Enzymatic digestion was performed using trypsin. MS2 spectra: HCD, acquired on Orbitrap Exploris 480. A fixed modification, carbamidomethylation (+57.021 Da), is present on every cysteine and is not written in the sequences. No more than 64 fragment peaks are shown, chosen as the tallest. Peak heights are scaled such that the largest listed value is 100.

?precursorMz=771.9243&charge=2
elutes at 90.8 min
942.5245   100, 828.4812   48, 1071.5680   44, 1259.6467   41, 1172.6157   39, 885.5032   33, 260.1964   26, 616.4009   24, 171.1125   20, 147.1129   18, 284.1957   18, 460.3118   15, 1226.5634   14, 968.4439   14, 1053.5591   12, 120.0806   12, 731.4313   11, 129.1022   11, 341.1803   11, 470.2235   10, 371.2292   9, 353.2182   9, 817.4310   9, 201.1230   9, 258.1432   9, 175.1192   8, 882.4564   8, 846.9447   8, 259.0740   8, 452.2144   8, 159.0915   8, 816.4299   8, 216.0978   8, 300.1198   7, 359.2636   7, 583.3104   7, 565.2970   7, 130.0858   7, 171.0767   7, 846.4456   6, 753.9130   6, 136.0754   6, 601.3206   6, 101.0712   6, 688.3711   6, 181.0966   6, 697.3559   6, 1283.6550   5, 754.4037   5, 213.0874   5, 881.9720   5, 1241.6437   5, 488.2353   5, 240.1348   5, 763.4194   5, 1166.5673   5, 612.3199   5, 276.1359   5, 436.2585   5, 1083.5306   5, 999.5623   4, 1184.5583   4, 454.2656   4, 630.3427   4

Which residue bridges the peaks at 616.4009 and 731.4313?
The interval measures 115.0304 and matches asparagine (N) with deamidation, residue mass 115.0269.

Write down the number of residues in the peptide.
Number of residues: 16.

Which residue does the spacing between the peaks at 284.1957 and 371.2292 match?
The gap comes to 87.0335. The residue that fits is serine (S), residue mass 87.0320.

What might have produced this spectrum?
LGLSTEGGPN[+0.9840]GVTVLK
How sure: secure, 99%

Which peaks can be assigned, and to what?
129.1022 = y1-H2O | 130.0858 = y1-NH3 | 147.1129 = y1 | 171.1125 = b2 | 201.1230 = internal LS | 213.0874 = internal PN[+0.9840] | 240.1348 = internal GLS-H2O | 258.1432 = internal GLS | 260.1964 = y2 | 284.1957 = b3 | 353.2182 = b4-H2O | 359.2636 = y3 | 371.2292 = b4 | 454.2656 = b5-H2O | 460.3118 = y4 | 470.2235 = internal PN[+0.9840]GVT | 583.3104 = b6-H2O | 601.3206 = b6 | 616.4009 = y6 | 697.3559 = b8-H2O | 731.4313 = y7 | 828.4812 = y8 | 885.5032 = y9 | 942.5245 = y10 | 1053.5591 = y11-H2O | 1071.5680 = y11 | 1083.5306 = b12 | 1166.5673 = b13-H2O | 1172.6157 = y12 | 1241.6437 = y13-H2O | 1259.6467 = y13 | 1283.6550 = b14

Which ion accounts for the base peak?
The ion observed at m/z 942.5245 is y10. It represents the last 10 residues (GGPNGVTVLK), charge 1+.

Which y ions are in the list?
y1, y2, y3, y4, y6, y7, y8, y9, y10, y11, y12 and y13.

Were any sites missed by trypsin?
It has none.

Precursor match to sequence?
The error is +2.6 ppm relative to the theoretical m/z of 771.9223.